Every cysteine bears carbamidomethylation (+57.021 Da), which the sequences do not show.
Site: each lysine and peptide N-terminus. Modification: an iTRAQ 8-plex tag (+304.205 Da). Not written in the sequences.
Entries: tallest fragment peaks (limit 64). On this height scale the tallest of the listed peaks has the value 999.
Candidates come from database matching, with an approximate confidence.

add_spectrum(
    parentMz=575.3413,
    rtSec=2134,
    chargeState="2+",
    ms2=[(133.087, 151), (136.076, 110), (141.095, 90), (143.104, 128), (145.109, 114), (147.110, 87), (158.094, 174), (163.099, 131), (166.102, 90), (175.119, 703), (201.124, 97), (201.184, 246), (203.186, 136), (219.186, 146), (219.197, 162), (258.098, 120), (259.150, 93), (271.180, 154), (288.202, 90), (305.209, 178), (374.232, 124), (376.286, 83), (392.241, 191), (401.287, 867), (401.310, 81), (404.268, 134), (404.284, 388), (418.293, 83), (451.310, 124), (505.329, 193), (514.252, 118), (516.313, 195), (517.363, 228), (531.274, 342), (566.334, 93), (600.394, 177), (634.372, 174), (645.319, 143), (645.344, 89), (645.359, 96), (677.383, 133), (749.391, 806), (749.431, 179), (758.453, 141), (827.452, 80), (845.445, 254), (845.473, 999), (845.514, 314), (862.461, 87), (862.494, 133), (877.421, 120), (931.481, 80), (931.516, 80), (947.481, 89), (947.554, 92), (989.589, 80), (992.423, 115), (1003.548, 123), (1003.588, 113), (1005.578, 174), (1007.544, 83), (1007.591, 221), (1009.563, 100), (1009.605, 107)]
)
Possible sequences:
1. SLEDLLR, probability 50%
2. SLEDLIR, probability 50%
Measured neutral mass: 1148.668 Da
Annotation for the leading candidate:
158.094,y1-NH3+
175.119,y1+
271.180,y2-NH3+
288.202,y2+
392.241,b1+
401.287,y3+
505.329,b2+
516.313,y4+
566.334,precursor-H2O++
634.372,b3+
645.359,y5+
749.391,b4+

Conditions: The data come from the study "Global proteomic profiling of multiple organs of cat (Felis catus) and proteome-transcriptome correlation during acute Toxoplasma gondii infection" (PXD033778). The sample was sourced from Felis catus. Sample details: time: 7 days post-infection. Peptides were produced with trypsin as the protease. Instrument: TripleTOF 5600.